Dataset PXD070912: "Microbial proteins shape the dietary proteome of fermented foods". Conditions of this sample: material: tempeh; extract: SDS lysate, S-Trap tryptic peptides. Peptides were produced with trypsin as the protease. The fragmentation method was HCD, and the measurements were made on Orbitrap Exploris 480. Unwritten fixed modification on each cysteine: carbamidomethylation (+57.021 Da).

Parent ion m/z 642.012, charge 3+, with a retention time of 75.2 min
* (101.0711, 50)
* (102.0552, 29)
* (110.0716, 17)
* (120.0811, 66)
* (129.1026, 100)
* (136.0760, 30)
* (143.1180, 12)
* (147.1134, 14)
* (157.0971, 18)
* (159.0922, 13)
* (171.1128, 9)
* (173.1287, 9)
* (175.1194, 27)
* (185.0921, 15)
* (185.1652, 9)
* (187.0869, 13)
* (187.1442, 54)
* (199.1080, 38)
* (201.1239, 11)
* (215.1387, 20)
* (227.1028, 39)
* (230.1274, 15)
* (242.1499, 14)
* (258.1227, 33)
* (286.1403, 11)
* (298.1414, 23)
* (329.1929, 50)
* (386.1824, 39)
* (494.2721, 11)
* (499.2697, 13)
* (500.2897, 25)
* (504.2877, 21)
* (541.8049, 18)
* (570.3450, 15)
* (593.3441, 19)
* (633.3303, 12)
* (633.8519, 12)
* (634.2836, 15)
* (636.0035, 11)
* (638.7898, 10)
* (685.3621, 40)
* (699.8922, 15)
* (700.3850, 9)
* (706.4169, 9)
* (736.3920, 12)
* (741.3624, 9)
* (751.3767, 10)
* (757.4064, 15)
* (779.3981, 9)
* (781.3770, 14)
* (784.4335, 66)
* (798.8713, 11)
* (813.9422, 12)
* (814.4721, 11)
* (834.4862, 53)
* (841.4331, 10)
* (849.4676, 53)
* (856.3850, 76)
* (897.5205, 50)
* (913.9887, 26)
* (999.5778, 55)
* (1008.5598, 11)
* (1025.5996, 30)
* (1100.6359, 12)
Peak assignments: imm E = 102.0552, imm F = 120.0811, imm Y = 136.0760, y1 = 175.1194, a2 = 199.1080, b2 = 227.1028, int. GAI = 242.1499, b3 = 298.1414, y4 = 494.2721, y5 = 593.3441, p-H2O+++ = 636.0035, y13++ = 699.8922, y14++ = 757.4064, y15++ = 813.9422, y8 = 834.4862, y16++ = 849.4676, y17++ = 913.9887
Best candidate: PEALDYTATKGAIVAFTR
Confidence: very strong
Alternative assignments: none close
Molecular formula: C87H138N22O27 | Calculated monoisotopic mass: 1923.0102 Da | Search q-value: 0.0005 | Precursor neutral mass: 1923.014 Da | Specificity: one end was not made by the enzyme